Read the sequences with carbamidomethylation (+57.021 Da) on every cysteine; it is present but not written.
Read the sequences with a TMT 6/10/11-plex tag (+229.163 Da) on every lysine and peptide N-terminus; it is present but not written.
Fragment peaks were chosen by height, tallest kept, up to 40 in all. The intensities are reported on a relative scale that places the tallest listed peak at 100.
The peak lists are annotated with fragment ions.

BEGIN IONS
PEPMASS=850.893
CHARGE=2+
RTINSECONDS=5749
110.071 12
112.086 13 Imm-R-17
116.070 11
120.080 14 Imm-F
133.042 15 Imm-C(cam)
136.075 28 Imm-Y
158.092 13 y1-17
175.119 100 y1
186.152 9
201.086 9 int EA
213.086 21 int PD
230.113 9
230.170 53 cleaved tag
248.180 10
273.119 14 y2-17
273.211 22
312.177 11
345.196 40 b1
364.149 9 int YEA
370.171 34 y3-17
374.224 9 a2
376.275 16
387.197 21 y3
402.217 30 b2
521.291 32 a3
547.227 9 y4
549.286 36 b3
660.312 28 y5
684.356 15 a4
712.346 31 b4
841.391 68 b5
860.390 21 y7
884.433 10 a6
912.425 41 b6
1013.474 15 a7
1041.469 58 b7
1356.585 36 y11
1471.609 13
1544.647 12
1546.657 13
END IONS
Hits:
- DGFYEAELCPDR: 99%
Modifications: only the fixed ones | Molecular formula: C71[13C]4H110N17[15N]O25S | Intensity explained: 86% | Bond coverage: 10 of 11 | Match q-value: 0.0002 | Organism: Homo sapiens | Neutral mass: 1699.771 Da

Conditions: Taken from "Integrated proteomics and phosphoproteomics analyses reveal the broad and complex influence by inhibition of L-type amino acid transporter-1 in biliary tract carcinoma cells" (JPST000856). The sample comes from Homo sapiens. The sample: strain: KKU-055; material: biliary tract cancer cells; extract: whole proteome. The proteins had been digested by trypsin. Data were collected on Q Exactive.